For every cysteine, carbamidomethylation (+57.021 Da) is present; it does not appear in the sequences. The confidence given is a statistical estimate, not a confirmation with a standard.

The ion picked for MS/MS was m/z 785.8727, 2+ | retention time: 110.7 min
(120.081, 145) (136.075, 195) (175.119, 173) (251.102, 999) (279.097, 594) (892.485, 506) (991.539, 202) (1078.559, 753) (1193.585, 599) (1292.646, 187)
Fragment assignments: y1 +R at 175.12, y8 at 892.49, y10 +GE at 1078.56, y11 +D at 1193.59, y12 +V at 1292.65, b2 +DY at 279.10, a2 at 251.10, Imm-F at 120.08, Imm-Y at 136.08
Sequences that fit:
* DYVDGEGFAELLSR (fairly high)
Modified residues: none
Backbone bonds with an ion: 5 of 13
Order taken from the database: D1-Y2, G5-E6, G7-S13

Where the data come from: Sample from Microbacterium sp. For digestion, trypsin was used. MS instrument: Q Exactive HF.